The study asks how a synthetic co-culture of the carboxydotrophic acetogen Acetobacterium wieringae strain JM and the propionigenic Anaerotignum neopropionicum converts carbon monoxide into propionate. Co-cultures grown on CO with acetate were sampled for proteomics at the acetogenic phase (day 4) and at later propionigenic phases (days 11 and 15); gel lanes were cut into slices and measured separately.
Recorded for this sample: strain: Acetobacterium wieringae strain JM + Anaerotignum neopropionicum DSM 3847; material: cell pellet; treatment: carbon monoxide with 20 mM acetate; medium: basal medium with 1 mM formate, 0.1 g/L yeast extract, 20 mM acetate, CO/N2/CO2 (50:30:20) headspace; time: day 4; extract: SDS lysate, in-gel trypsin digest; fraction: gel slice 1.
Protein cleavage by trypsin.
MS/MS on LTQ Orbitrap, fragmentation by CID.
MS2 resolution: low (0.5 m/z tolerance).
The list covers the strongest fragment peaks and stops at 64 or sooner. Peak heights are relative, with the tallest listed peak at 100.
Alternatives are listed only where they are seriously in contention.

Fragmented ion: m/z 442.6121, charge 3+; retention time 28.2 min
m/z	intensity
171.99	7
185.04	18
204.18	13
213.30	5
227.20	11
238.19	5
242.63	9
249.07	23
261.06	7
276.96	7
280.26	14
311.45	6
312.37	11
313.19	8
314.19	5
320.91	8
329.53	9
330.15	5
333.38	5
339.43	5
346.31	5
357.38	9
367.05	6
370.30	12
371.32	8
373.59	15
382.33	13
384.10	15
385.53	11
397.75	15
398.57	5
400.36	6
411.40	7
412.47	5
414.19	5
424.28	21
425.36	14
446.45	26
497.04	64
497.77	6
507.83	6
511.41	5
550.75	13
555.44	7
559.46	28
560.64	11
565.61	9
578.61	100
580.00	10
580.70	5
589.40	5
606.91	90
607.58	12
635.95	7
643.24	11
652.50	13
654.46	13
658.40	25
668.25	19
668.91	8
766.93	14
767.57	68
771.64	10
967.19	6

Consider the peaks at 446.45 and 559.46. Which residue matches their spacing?
Delta = 113.01; match: leucine or isoleucine (L/I) (residue mass 113.08).

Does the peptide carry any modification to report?
Modifications to report: none.

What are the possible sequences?
* IIRDGIVILEGK (confidence 99%)

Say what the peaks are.
204.18 = y2; 333.38 = y3; 446.45 = y4; 559.46 = y5; 280.26 = y5^2+; 658.40 = y6; 771.64 = y7; 550.75 = y10^2+; 606.91 = y11^2+; 227.20 = b2; 555.44 = b5; 767.57 = b7; 497.04 = b9^2+; 560.64 = y5 M+1